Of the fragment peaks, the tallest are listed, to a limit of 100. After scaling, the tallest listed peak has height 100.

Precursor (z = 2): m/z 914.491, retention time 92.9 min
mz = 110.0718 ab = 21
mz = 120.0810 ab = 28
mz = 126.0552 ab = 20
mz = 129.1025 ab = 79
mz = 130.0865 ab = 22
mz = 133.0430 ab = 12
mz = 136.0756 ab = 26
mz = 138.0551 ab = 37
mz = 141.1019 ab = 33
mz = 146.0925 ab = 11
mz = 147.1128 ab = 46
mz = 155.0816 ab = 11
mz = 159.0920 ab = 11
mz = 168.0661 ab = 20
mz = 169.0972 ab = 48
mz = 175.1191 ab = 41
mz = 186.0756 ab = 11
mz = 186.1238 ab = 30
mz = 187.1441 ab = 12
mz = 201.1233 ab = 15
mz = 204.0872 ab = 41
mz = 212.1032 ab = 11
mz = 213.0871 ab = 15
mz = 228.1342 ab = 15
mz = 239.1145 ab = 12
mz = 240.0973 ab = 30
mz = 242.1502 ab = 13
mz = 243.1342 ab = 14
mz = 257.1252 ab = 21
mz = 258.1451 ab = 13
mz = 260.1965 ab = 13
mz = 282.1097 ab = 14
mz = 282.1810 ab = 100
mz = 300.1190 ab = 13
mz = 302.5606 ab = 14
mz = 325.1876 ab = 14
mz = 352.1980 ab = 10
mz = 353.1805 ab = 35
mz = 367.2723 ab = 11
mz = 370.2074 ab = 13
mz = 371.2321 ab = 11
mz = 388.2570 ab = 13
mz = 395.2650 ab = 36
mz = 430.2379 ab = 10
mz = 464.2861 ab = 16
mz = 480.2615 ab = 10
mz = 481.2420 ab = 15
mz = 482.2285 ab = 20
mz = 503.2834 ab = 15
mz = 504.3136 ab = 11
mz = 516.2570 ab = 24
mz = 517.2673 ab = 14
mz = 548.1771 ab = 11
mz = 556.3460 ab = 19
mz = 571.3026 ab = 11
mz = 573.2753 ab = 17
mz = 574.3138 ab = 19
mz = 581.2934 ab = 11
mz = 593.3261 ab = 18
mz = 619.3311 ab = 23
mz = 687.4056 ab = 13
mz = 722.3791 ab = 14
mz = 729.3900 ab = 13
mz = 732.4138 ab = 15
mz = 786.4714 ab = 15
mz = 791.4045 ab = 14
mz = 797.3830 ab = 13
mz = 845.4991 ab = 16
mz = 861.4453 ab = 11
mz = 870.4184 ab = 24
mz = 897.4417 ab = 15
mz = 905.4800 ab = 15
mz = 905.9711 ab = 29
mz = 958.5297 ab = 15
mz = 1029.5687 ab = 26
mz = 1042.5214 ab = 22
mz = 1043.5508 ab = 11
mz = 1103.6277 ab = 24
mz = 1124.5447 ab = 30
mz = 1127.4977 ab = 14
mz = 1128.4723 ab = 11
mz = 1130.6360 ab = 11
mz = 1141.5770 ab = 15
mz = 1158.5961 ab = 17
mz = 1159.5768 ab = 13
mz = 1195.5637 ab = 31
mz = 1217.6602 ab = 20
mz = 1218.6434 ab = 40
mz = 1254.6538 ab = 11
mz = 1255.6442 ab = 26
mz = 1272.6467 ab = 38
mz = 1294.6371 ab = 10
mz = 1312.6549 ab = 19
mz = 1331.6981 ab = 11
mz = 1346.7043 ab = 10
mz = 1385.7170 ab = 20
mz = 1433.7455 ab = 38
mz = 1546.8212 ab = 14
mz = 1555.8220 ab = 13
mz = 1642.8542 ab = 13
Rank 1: (cam)-KSGLINEAGDVLADQIK
Match confidence: 0.80
Other contenders: K(cam)SGLINEAGDVLADQIK, probability 0.10
The doubt is over which residue is modified.
Measured neutral mass: 1826.967 Da
Peaks accounted for under the best match: 129.1025 is y1-H2O | 130.0865 is y1-NH3 | 147.1128 is y1 | 186.1238 is b1 | 258.1451 is internal SGL | 260.1965 is y2 | 371.2321 is y3-NH3 | 388.2570 is y3 | 503.2834 is y4 | 556.3460 is b5 | 571.3026 is b11²⁺ | 574.3138 is y5 | 619.3311 is b12-NH3²⁺ | 687.4056 is y6 | 786.4714 is y7 | 905.4800 is precursor-H2O²⁺ | 905.9711 is precursor-NH3²⁺ | 958.5297 is y9 | 1029.5687 is y10 | 1042.5214 is b10 | 1124.5447 is b11-NH3 | 1141.5770 is b11 | 1158.5961 is y11 | 1254.6538 is b12 | 1272.6467 is y12 | 1385.7170 is y13 | 1555.8220 is y15 | 1642.8542 is y16

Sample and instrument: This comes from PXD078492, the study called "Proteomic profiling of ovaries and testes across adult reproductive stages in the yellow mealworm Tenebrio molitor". Sampled organism(s): Tenebrio molitor. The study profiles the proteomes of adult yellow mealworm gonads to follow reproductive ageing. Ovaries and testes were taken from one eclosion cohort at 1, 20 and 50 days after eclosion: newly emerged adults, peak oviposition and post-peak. For digestion, trypsin was used. Instrument: Q Exactive HF; fragmentation: HCD.